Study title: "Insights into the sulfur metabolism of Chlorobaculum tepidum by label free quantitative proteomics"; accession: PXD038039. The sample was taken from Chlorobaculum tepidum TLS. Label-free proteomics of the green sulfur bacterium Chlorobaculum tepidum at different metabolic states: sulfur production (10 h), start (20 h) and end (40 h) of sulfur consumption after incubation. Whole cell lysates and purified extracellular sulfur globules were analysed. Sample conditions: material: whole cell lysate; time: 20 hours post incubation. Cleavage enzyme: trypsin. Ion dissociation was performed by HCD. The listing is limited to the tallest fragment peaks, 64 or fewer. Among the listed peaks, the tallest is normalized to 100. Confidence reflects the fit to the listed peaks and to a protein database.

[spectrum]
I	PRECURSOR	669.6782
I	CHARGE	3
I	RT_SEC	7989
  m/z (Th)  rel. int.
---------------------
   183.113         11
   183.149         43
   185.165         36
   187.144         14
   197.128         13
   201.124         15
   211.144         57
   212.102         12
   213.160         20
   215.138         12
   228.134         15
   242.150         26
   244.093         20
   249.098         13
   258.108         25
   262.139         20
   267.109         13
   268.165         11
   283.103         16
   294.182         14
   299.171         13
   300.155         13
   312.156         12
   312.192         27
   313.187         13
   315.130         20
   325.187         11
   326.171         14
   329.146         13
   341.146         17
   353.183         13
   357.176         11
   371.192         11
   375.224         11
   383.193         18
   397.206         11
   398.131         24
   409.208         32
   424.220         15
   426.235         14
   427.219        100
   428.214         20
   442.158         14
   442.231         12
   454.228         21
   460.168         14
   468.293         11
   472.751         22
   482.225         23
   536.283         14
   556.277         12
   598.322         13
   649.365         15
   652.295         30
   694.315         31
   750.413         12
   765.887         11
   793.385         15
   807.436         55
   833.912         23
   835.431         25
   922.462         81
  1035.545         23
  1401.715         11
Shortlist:
1) VLQHEIDHLDGTLFVDR - high, 99%
Mods: none; Elemental formula: C89H139N25O28; Precursor mass error: -4.7 ppm; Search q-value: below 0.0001; Protein match: Peptide deformylase (def, Q8KCG7); Species: Chlorobaculum tepidum; Observed mass: 2006.013 Da; Order taken from the database: V1-L2, H4-D7, F14-R17
Labelled peaks:
922.462  y8+
807.436  y7+
185.165  a2+
835.431  b7+
1035.545  y9+
833.912  y14++
213.160  b2+
649.365  y5+
536.283  y4+
750.413  y6+
556.277  y14+++
325.187  y5++